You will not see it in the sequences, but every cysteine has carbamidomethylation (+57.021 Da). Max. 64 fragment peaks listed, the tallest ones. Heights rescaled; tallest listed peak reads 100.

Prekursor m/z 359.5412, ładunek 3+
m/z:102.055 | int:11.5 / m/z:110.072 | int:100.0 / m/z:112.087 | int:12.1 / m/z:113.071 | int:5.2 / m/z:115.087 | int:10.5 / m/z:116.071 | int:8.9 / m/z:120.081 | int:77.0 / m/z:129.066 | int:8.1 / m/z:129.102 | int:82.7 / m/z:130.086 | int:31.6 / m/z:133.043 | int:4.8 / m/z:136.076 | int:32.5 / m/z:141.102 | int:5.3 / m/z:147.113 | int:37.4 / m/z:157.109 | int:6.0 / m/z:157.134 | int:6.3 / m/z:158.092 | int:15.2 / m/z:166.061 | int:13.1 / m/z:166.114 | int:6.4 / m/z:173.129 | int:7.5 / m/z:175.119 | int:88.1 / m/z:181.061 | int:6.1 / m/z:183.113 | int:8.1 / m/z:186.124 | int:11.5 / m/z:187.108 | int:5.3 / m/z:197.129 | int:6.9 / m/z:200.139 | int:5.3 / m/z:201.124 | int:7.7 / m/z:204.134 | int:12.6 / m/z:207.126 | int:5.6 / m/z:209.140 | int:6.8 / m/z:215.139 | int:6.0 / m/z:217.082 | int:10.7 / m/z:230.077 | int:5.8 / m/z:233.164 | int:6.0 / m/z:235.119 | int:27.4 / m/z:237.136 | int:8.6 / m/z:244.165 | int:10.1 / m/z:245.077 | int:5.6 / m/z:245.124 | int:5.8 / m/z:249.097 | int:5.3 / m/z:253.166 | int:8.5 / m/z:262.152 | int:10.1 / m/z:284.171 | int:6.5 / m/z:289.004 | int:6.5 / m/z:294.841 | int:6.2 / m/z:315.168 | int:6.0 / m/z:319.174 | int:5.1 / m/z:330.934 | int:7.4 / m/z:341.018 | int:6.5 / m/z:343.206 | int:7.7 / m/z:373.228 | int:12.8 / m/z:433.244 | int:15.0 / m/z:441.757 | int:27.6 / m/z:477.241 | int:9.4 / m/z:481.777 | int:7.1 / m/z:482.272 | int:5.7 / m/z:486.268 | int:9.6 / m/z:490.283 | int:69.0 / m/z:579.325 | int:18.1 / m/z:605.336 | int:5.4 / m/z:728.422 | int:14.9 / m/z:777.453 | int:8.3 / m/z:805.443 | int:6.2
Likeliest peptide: PPHVRFPAR
Certainty: confident, 98%
PTMs: none
Molecular formula: C50H77N17O10
Calculated mass: 1075.6039 Da
Intensity explained: 49%
Bonds covered: 5 of 8
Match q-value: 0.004
Protein: Carbohydrate sulfotransferase 14 (CHST14, Q8NCH0)
Species: Homo sapiens
Measured neutral mass: 1075.602 Da
Order not shown by the fragments: V4-R5, P7-A8
Fragment ions: {"110.072": "immonium H", "112.087": "immonium R-NH3", "120.081": "immonium F", "157.109": "y(1)-H2O", "158.092": "y(1)-NH3", "175.119": "y(1)", "207.126": "int PH-CO", "209.140": "int HV-CO", "235.119": "int PH", "237.136": "int HV", "294.841": "y(7)^3", "343.206": "y(3)", "373.228": "y(6)^2", "433.244": "y(7)-NH3^2", "441.757": "y(7)^2", "490.283": "y(4)", "728.422": "y(6)-NH3"}

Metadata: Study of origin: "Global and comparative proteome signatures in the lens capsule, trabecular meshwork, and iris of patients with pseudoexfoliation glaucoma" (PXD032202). Derived from Homo sapiens. Conditions of this sample: clinical group: pseudoexfoliation glaucoma. enzyme=trypsin. Fragmentation by HCD; spectra measured on Q Exactive.